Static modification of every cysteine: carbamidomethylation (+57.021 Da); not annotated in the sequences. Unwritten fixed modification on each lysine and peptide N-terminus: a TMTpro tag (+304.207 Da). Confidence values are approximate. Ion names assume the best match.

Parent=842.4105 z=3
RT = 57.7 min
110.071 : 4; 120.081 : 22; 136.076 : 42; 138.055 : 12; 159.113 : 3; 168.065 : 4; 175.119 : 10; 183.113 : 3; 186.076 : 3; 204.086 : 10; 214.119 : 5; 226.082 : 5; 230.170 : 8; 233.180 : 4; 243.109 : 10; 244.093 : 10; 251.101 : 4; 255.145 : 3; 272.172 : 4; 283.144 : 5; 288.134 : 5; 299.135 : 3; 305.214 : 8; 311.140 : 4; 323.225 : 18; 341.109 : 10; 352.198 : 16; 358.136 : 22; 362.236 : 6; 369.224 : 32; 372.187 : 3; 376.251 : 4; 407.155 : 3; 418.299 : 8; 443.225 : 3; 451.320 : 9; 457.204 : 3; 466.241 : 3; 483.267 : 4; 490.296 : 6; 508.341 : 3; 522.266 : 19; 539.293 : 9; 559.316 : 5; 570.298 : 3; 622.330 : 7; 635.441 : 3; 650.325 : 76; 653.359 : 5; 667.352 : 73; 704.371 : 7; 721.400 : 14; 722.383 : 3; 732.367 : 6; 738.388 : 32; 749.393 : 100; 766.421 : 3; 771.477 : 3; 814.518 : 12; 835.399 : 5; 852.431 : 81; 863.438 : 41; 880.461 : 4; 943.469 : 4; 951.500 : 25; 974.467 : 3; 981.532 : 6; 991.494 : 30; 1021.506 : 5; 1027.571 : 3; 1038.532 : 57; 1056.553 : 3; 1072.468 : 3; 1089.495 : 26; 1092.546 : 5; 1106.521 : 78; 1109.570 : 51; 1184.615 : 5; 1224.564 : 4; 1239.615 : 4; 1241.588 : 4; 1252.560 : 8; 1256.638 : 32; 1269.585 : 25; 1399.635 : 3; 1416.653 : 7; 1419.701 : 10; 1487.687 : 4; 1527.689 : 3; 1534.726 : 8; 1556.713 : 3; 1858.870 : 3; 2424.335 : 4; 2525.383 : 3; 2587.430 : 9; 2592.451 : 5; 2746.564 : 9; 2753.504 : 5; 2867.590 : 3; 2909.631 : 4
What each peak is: 175.119 (y1 +R) | 272.172 (y2 +P) | 369.224 (y3 +P) | 483.267 (y4 +N) | 570.298 (y5 +S) | 667.352 (y6 +P) | 738.388 (y7 +A) | 852.431 (y8 +N) | 951.500 (y9 +V) | 1038.532 (y10 +S) | 1109.570 (y11 +A) | 1256.638 (y12 +F) | 1419.701 (y13 +Y) | 1534.726 (y14 +D) | 362.236 (b1 +G) | 522.266 (b2 +C) | 650.325 (b3 +Q) | 749.393 (b4 +V) | 863.438 (b5 +N) | 991.494 (b6 +Q) | 1106.521 (b7 +D) | 1269.585 (b8 +Y) | 1416.653 (b9 +F) | 1487.687 (b10 +A) | 1858.870 (b14) | 255.145 (y2-NH3) | 352.198 (y3-NH3) | 466.241 (y4-NH3) | 835.399 (y8-NH3) | 1021.506 (y10-NH3) | 1092.546 (y11-NH3) | 1239.615 (y12-NH3) | 732.367 (b4-NH3) | 974.467 (b6-NH3) | 1089.495 (b7-NH3) | 1252.560 (b8-NH3) | 1399.635 (b9-NH3) | 1556.713 (b11-H2O) | 622.330 (a3) | 721.400 (a4) | 1241.588 (a8) | 214.119 (internal VN) | 243.109 (internal NQ) | 244.093 (internal QD) | 283.144 (internal YF-CO) | 299.135 (internal PSN) | 311.140 (internal YF) | 358.136 (internal NQD) | 372.187 (internal ASVN) | 407.155 (internal QDY) | 457.204 (internal VNQD) | 120.081 (F immonium) | 136.076 (Y immonium) | 305.214 (intact tag)
Call: GCQVNQDYFASVNAPSNPPR
Assignment confidence: near certain
Competing matches: nothing close
Elemental formula: C102[13C]7H166N30[15N]2O35S
Share of listed intensity explained: 81%
Backbone bonds with an ion: 19 of 19
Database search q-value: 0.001
Protein's organism: Rattus norvegicus

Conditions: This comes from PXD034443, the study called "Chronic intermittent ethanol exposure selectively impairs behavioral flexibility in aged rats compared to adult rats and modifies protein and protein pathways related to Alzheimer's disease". Sample: Rattus norvegicus. Experimental condition: material: hippocampus; time: young adult (8 weeks old at start); tmt mix: ethanol gavage and water gavage rats; fraction: 21. enzyme=trypsin. Acquisition instrument: Q Exactive HF.